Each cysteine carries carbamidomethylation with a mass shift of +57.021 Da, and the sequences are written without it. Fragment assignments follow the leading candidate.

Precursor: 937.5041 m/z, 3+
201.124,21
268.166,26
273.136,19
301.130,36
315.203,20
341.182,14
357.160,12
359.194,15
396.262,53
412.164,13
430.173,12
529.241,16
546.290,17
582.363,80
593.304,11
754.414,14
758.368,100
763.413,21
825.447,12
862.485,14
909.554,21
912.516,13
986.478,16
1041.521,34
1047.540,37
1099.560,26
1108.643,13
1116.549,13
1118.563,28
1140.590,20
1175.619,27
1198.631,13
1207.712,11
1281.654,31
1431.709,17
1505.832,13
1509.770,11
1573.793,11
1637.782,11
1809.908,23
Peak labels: 315.203 y3 | 582.363 y6 | 754.414 y8 | 825.447 y9 | 1041.521 y11 | 1140.590 y12 | 1431.709 y15 | 201.124 b2 | 359.194 b4 | 912.516 b10 | 1108.643 b12 | 1207.712 b13 | 341.182 b4-H2O | 1505.832 b17-H2O | 268.166 int. APV | 396.262 int. PGLK
ID: TVSAVTKPGAPVVTAGSFVSEAGDPGLKPA (confidence 90%)
Bond coverage: 12 of 29; Protein: Alkaline phosphatase D (phoD1, A0ABY3Z940); Protein positions: 530-559; Measured neutral mass: 2809.490 Da; Order not shown by the fragments: T1-V2, S3-A4, V5-A10, P11-V12, T14-A15, G16-F18, S20-E21, G23-D24, P25-L27, K28-A30

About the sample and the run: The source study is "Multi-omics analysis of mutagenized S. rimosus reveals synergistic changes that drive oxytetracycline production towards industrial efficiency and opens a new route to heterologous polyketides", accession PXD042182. Species of origin: Streptomyces rimosus subsp. rimosus. Sample conditions: material: cells. Proteolysis: trypsin. The peptides were measured on Q Exactive HF. Fragment peaks have been charge-reduced to 1+ wherever their charge could be determined.